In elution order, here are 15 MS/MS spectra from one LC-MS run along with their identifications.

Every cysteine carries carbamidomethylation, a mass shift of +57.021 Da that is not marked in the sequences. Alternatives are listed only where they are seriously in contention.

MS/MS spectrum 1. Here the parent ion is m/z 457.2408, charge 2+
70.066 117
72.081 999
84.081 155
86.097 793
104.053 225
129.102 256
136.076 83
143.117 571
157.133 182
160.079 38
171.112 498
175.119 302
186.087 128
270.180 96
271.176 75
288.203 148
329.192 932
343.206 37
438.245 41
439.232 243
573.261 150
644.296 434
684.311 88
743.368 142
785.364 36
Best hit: GLVAEDPGR
Confidence in the match: secure, 99%
Modifications: none | Chemical formula: C38H64N12O14 | Precursor error: +0.6 ppm | Explained intensity: 74% | Precursor neutral mass: 912.467 Da
Labelled peaks:
70.066 → Imm-P
72.081 → Imm-V
86.097 → Imm-L/I
143.117 → a2
171.112 → b2
175.119 → y1
270.180 → b3
329.192 → y3
573.261 → y5
644.296 → y6
743.368 → y7

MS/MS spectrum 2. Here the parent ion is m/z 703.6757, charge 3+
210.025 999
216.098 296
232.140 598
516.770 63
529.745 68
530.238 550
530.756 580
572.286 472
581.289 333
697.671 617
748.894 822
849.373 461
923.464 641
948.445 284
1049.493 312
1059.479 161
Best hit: RHTLGTDAAHTVFEEPDGR
Confidence in the match: probable, 90%
Modifications: none | Chemical formula: C89H137N29O31 | Precursor error: +0.8 ppm | Explained intensity: 51% | Precursor neutral mass: 2108.005 Da
Labelled peaks:
232.140 → y2
572.286 → b11-H2O^2
581.289 → b11^2
697.671 → prec-H2O^3
849.373 → y7
923.464 → b9
948.445 → y8
1049.493 → y9

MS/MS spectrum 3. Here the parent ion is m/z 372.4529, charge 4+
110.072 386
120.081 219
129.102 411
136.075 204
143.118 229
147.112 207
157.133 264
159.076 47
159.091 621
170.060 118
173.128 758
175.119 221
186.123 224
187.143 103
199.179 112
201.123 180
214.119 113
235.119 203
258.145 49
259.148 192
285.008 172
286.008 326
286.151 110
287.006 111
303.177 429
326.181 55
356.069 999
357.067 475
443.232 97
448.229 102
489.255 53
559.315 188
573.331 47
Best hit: KTGQVHYALWQR
Confidence in the match: probable, 90%
Modifications: none | Chemical formula: C68H103N21O17 | Precursor error: -1.1 ppm | Explained intensity: 27% | Precursor neutral mass: 1485.782 Da
Labelled peaks:
110.072 → Imm-H
136.075 → Imm-Y
159.091 → Imm-W
175.119 → y1
286.151 → y2-NH3
303.177 → y2
326.181 → b6^2
443.232 → b8^2
489.255 → y3

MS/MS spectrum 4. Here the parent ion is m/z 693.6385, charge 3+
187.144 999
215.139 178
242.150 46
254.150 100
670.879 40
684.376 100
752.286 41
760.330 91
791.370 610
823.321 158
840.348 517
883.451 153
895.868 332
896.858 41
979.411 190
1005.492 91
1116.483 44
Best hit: ASLQCANFAHGVAGCGSEDK
Confidence in the match: probable, 90%
Modifications: only the fixed ones | Chemical formula: C84H131N27O31S2 | Precursor error: -0.4 ppm | Explained intensity: 38% | Precursor neutral mass: 2077.894 Da
Labelled peaks:
254.150 → b3-H2O
752.286 → y7
760.330 → y15^2
823.321 → y8
840.348 → y16^2
895.868 → y17-NH3^2
979.411 → y10

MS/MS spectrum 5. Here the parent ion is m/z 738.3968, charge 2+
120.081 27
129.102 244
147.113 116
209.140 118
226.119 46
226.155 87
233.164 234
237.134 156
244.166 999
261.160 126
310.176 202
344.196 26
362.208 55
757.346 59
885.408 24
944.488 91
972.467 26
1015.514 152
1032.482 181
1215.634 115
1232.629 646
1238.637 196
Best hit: FITVANVESRDPK
Confidence in the match: secure, 99%
Modifications: none | Chemical formula: C65H106N18O21 | Precursor error: +0.7 ppm | Explained intensity: 74% | Precursor neutral mass: 1474.779 Da
Labelled peaks:
120.081 → Imm-F
129.102 → y1-H2O
147.113 → y1
226.155 → y2-H2O
233.164 → a2
244.166 → y2
261.160 → b2
344.196 → b3-H2O
362.208 → b3
944.488 → y8
1015.514 → y9
1215.634 → y11
1232.629 → b11

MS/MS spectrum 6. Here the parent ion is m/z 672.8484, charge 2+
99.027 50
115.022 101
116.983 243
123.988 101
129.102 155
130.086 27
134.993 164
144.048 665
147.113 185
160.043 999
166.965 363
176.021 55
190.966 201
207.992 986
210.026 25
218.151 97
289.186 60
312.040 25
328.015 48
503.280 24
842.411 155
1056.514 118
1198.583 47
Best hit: GRVEWVDVDAAK
Confidence in the match: probable, 90%
Modifications: none | Chemical formula: C59H93N17O19 | Precursor error: -0.8 ppm | Explained intensity: 18% | Precursor neutral mass: 1343.682 Da
Labelled peaks:
129.102 → y1-H2O
130.086 → y1-NH3
147.113 → y1
218.151 → y2
289.186 → y3
503.280 → y5
842.411 → b7
1056.514 → b9
1198.583 → b11

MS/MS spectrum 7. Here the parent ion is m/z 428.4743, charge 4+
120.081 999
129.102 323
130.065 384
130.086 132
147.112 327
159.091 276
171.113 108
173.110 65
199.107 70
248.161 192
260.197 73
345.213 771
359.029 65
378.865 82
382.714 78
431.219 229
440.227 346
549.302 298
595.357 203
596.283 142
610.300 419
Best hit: TSGGRHPVSPWGFPTK
Confidence in the match: probable, 90%
Modifications: none | Chemical formula: C78H115N23O21 | Precursor error: +2.5 ppm | Explained intensity: 84% | Precursor neutral mass: 1709.868 Da
Labelled peaks:
120.081 → Imm-F
129.102 → y1-H2O
130.086 → y1-NH3
147.112 → y1
159.091 → Imm-W
171.113 → int. PT-CO
173.110 → y3^2
199.107 → int. PT
248.161 → y2
345.213 → y3
431.219 → b9-H2O^2
440.227 → b9^2
549.302 → y5
596.283 → b6
610.300 → b12^2

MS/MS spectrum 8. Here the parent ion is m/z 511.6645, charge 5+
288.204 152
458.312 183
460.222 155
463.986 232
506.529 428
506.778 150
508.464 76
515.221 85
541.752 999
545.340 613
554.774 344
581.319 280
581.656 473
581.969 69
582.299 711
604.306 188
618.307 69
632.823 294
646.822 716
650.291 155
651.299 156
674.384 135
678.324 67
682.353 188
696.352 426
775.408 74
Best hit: GRDGETRFYPLVHNTHESGILR
Confidence in the match: probable, 90%
Modifications: none | Chemical formula: C111H172N36O34 | Precursor error: +1.0 ppm | Explained intensity: 56% | Precursor neutral mass: 2553.286 Da
Labelled peaks:
288.204 → y2
458.312 → y4
460.222 → b8^2
515.221 → b5
541.752 → b9^2
545.340 → y5
582.299 → y10^2
646.822 → b11^2
674.384 → y6
696.352 → b12^2

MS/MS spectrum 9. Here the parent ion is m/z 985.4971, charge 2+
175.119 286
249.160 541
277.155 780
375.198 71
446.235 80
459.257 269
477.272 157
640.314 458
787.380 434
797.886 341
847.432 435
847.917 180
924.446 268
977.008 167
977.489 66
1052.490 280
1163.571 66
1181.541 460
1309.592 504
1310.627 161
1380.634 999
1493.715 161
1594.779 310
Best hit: YIVTLAQEQHFGHAAER
Confidence in the match: secure, 99%
Modifications: none | Chemical formula: C88H132N26O26 | Precursor error: -0.5 ppm | Explained intensity: 91% | Precursor neutral mass: 1968.980 Da
Labelled peaks:
175.119 → y1
249.160 → a2
277.155 → b2
375.198 → y3
446.235 → y4
459.257 → b4-H2O
477.272 → b4
640.314 → y6
787.380 → y7
797.886 → y14^2
847.432 → y15^2
924.446 → y8
1052.490 → y9
1181.541 → y10
1309.592 → y11
1380.634 → y12
1493.715 → y13
1594.779 → y14

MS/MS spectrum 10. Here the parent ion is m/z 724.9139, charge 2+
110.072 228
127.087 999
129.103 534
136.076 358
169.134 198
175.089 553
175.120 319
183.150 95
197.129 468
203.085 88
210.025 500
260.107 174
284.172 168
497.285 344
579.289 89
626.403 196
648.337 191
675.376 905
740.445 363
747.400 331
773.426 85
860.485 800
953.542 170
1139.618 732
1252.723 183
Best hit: VPIGENVNPAVIAR
Confidence in the match: secure, 99%
Modifications: none | Chemical formula: C64H109N19O19 | Precursor error: -1.0 ppm | Explained intensity: 39% | Precursor neutral mass: 1447.813 Da
Labelled peaks:
169.134 → a2
175.120 → y1
197.129 → b2
626.403 → y6
675.376 → y13^2
740.445 → y7
953.542 → y9
1139.618 → y11
1252.723 → y12

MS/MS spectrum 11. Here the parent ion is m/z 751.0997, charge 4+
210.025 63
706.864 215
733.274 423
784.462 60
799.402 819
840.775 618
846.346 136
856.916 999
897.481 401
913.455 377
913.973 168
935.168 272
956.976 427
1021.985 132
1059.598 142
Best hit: SHYCGQLNESLDGQEVTLCGWVHRR
Confidence in the match: probable, 90%
Modifications: only the fixed ones | Chemical formula: C126H193N41O41S2 | Precursor error: -0.7 ppm | Explained intensity: 65% | Precursor neutral mass: 3000.370 Da
Labelled peaks:
706.864 → y11^2
733.274 → b6
799.402 → y13^2
846.346 → b7
856.916 → y14^2
913.455 → y15^2
956.976 → y16^2

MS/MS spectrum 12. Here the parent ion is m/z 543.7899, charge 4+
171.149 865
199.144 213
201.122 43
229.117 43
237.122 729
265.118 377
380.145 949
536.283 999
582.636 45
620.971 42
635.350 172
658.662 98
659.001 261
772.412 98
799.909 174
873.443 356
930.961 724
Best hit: VVIDFSGRPGLQMHVPYTR
Confidence in the match: probable, 90%
Modifications: none | Chemical formula: C98H154N28O26S | Precursor error: -0.2 ppm | Explained intensity: 80% | Precursor neutral mass: 2171.130 Da
Labelled peaks:
171.149 → a2
199.144 → b2
201.122 → int. ID-CO
229.117 → int. ID
237.122 → int. YT-CO
265.118 → int. YT
536.283 → y4
582.636 → y15^3
620.971 → y16^3
635.350 → y5
658.662 → y17^3
772.412 → y6
799.909 → y14^2
873.443 → y15^2
930.961 → y16^2

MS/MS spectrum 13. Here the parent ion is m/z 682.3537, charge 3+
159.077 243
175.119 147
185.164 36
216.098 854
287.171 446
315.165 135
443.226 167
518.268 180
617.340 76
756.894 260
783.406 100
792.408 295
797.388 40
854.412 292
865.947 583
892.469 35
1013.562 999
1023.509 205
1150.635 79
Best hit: TGGVFASFGAHPSLEVALER
Confidence in the match: probable, 90%
Modifications: none | Chemical formula: C92H141N25O28 | Precursor error: +0.7 ppm | Explained intensity: 79% | Precursor neutral mass: 2044.039 Da
Labelled peaks:
159.077 → b2
175.119 → y1
216.098 → b3
287.171 → a4
315.165 → b4
756.894 → y14^2
783.406 → y15-H2O^2
792.408 → y15^2
865.947 → y16^2
1013.562 → y9

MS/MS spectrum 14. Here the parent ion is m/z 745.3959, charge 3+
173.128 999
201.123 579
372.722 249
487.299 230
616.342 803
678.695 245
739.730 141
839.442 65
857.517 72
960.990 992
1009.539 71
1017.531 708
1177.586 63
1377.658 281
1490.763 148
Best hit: SLINEYRATEEAIKELQAR
Confidence in the match: probable, 90%
Modifications: none | Chemical formula: C96H160N28O33 | Precursor error: -2.0 ppm | Explained intensity: 99% | Precursor neutral mass: 2233.166 Da
Labelled peaks:
173.128 → a2
201.123 → b2
372.722 → y6^2
487.299 → y4
616.342 → y5
678.695 → y17^3
739.730 → prec-NH3^3
839.442 → y14^2
857.517 → y7
960.990 → y16^2
1017.531 → y17^2
1177.586 → b10
1377.658 → b12
1490.763 → b13

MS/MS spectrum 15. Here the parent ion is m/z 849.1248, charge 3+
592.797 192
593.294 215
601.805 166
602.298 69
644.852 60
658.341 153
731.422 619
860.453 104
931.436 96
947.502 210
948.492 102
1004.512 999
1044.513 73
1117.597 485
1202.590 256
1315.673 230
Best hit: FAAGHSFGGVLTGLILGSEPQLFAR
Confidence in the match: probable, 90%
Modifications: none | Chemical formula: C118H181N31O32 | Precursor error: +1.4 ppm | Explained intensity: 94% | Precursor neutral mass: 2544.353 Da
Labelled peaks:
592.797 → b13-H2O^2
593.294 → b13-H2O^2 isotope
601.805 → b13^2
658.341 → b14^2
731.422 → y6
860.453 → y7
931.436 → b10
947.502 → y8
1004.512 → y9
1044.513 → b11
1117.597 → y10
1202.590 → b13
1315.673 → b14

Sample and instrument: Species of origin: Pseudomonas putida KT2440. The sample: strain: PaW85 (KT2440 isogenic); material: whole cells; genotype: truA deletion; medium: M9 glucose + casamino acids; time: mid-log phase. Proteolytic enzyme: trypsin. MS instrument: LTQ Orbitrap XL.